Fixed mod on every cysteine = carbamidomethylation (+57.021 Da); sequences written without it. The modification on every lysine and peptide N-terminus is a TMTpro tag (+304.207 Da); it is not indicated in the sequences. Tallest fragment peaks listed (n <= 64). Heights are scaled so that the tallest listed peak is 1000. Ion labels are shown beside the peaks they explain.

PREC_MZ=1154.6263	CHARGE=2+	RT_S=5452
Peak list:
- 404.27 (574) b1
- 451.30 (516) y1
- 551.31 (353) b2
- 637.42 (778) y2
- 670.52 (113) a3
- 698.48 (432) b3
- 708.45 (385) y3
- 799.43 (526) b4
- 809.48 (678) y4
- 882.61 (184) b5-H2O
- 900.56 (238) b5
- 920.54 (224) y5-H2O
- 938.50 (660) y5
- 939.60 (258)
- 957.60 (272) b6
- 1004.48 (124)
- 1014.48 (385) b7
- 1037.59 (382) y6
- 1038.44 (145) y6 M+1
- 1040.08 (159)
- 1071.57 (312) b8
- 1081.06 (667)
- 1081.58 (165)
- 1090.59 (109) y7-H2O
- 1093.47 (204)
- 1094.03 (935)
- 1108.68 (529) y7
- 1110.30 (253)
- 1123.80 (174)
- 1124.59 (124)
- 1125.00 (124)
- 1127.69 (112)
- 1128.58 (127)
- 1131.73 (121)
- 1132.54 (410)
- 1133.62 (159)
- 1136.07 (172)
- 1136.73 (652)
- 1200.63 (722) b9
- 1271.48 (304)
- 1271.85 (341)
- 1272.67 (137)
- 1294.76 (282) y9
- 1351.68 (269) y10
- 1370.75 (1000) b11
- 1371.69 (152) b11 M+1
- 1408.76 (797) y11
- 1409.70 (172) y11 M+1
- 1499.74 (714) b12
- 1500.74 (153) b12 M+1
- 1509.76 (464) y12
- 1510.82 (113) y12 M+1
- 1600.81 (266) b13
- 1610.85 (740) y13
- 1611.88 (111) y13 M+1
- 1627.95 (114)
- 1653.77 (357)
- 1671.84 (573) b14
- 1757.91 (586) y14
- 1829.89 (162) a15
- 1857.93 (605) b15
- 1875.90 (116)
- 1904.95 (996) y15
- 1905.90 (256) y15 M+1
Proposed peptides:
1) VFFTTGGGEAVETAWK, 99%
Modifications: only the fixed ones | Elemental formula: C95[13C]14H164N20[15N]4O30 | Monoisotopic mass: 2307.2396 Da | Precursor error: -0.7 ppm | Share of listed intensity explained: 73% | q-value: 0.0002 | Neutral mass: 2307.238 Da | Stretches of unproven order: none

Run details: Species sampled: Streptomyces formicae. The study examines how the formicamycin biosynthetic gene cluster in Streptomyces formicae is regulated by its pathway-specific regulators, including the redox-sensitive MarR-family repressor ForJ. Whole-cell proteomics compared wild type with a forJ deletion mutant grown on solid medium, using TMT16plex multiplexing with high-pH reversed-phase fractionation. Protease: trypsin. Fragmentation by CID; spectra measured on Orbitrap Eclipse. Fragment tolerance: 0.5 m/z.